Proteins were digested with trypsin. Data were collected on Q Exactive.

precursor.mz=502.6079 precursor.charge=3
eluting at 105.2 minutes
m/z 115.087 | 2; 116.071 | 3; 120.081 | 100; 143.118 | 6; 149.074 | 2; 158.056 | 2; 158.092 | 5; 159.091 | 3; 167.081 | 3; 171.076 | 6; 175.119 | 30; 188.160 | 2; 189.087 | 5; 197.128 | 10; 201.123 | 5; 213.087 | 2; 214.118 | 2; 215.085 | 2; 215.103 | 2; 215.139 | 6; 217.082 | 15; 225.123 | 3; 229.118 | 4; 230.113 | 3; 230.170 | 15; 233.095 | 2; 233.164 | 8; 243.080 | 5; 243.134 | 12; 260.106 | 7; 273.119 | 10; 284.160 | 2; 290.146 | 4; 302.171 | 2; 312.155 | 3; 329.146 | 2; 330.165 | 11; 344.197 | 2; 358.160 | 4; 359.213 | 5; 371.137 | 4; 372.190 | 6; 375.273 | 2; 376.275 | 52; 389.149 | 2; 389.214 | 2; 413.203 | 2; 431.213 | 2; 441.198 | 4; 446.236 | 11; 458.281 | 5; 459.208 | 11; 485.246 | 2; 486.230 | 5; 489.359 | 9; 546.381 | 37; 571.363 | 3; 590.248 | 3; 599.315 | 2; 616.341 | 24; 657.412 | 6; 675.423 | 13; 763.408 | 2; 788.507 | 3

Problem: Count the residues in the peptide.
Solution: 11 residues.

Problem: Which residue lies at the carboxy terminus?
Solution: Lysine (K)

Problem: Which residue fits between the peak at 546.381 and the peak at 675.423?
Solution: The gap comes to 129.042. The residue that fits is glutamate (E), residue mass 129.043.

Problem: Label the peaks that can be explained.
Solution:
| m/z | ion |
|---|---|
| 189.087 | a2 |
| 217.082 | b2 |
| 230.170 | intact tag |
| 302.171 | a3 |
| 312.155 | b3-H2O |
| 330.165 | b3 |
| 358.160 | internal DLE |
| 371.137 | internal EMQ-H2O |
| 376.275 | y1 |
| 389.149 | internal EMQ |
| 431.213 | a4 |
| 441.198 | b4-H2O |
| 459.208 | b4 |
| 489.359 | y2 |
| 546.381 | y3 |
| 590.248 | b5 |
| 657.412 | y4-H2O |
| 675.423 | y4 |
| 788.507 | y5 |

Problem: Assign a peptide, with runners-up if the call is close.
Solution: TDLEMQIEGLK(tmt) - 99%

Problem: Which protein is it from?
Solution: Keratin, type I cytoskeletal 16 (KRT16, P08779), residues 235 to 245 (not unique: other genes encoding it, 1).